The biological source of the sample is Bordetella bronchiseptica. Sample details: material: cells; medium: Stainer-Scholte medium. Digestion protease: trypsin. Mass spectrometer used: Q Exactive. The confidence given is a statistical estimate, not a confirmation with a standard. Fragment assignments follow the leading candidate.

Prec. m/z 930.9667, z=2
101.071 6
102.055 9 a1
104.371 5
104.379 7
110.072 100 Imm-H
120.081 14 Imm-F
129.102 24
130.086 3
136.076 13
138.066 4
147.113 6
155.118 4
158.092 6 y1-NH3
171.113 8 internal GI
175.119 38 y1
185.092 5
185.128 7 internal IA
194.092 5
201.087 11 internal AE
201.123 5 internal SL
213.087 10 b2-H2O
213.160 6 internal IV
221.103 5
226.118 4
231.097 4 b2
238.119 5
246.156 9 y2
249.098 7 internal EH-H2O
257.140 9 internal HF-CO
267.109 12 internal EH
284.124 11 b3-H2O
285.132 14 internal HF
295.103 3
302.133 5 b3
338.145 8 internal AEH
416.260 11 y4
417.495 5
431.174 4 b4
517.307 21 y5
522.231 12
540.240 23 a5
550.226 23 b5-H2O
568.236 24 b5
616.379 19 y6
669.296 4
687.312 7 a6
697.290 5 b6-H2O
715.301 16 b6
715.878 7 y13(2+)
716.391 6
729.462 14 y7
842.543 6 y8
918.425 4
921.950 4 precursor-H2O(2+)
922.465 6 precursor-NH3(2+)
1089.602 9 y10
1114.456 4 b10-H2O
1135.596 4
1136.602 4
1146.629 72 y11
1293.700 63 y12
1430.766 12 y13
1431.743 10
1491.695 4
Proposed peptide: ETAEHFGC(cam)SLIVTGIAR (confident, 99%)
Chemical formula: C80H129N23O26S | Mass error: -0.6 ppm | Bond coverage: 13 of 16 | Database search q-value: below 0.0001 | Taxon: Bordetella bronchiseptica | Measured neutral mass: 1859.919 Da